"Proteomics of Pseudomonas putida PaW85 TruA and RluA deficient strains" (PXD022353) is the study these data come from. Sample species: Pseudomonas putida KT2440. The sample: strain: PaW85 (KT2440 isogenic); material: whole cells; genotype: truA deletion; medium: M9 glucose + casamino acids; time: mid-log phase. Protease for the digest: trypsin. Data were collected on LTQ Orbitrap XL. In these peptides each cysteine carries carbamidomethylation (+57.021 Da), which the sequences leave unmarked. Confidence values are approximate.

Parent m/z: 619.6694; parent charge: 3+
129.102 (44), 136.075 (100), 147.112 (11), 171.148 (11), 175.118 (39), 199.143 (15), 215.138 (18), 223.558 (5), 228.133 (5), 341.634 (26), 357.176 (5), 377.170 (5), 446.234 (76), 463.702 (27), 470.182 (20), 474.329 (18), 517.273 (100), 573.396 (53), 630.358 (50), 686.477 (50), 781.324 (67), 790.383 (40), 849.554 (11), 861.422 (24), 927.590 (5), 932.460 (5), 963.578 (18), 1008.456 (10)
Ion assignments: {"y1 +K": 147.112, "y4 +TLL": 474.329, "y5 +V": 573.396, "y6 +L": 686.477, "y7 +Y": 849.554, "y8 +N": 963.578, "b4": 470.182, "b6^2 +PD": 341.634, "b7 +V": 781.324, "b9 +IN": 1008.456, "y1-H2O": 129.102, "int TL": 215.138, "int IN": 228.133, "Imm-Y": 136.075}
Peptide call: M(ox)QGHPDVINYLVTLLK
P(correct): 99%
Not ruled out: none
Mods: oxidation on M1
Chemical formula: C84H137N21O24S
Theoretical neutral mass: 1855.9866 Da
Mass error: -0.1 ppm
Bonds covered: 9 of 15
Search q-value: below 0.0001